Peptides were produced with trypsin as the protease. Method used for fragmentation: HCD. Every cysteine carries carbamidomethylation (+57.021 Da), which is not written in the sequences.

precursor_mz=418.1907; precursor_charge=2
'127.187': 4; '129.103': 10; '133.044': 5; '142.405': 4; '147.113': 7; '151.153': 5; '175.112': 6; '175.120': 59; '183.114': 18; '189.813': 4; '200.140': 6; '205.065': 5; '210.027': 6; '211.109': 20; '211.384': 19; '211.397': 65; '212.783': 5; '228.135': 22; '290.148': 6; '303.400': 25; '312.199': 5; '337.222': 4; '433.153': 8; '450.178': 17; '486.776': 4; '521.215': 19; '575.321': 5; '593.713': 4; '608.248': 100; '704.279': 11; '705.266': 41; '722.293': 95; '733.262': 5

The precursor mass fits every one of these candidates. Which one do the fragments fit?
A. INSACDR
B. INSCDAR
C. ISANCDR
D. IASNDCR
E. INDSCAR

Answer: A
Matched fragment ions of the b and y series: 7 for A, 5 for B, 4 for C, 3 for D and 4 for E.

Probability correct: 99%
Explained peaks:
133.044 → C(cam) immonium
175.120 → y1
200.140 → a2
211.109 → b2-NH3
228.135 → b2
290.148 → y2
433.153 → y3-NH3
450.178 → y3
521.215 → y4
608.248 → y5
704.279 → y6-H2O
705.266 → y6-NH3
722.293 → y6